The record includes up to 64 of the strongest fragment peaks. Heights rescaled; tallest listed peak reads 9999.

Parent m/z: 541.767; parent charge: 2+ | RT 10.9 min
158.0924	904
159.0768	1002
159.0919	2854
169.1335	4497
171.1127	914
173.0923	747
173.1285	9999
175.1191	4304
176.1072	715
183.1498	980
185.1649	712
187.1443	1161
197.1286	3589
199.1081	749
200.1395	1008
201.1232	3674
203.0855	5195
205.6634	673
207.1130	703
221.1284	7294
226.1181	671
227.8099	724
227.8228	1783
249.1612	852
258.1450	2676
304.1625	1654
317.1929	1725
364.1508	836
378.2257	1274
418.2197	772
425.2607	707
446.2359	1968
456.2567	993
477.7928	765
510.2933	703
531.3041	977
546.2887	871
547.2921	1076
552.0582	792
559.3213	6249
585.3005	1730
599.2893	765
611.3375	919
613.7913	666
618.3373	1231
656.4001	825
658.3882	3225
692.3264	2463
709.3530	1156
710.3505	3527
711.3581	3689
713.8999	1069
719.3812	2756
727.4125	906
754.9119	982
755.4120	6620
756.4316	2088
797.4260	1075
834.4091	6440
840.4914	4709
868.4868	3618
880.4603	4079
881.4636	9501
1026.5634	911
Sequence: TFDTSIGWR
Estimated confidence: very strong, 99%
Alternatives: none found
Formula: C49H71N13O15 | Share of listed intensity explained: 20% | Bond coverage: 6 of 8 | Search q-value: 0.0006 | Measured neutral mass: 1081.519 Da | Residues the ladder does not order: T1-F2, G7-W8
Identified fragments:
y1-NH3: 158.0924
Imm-W: 159.0919
y1: 175.1191
a2: 221.1284
b3: 364.1508
y3: 418.2197
y4: 531.3041
y5: 618.3373
y6: 719.3812
y7: 834.4091

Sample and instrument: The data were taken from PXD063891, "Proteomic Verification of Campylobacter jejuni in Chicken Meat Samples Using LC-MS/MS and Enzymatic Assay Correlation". Conditions of this sample: material: bacterial colonies isolated from retail chicken meat; medium: selective agar, microaerobic, 37 °C; extract: whole-cell lysate, in-gel trypsin digest. The sample was digested using trypsin. Instrument used: Orbitrap Exploris 240.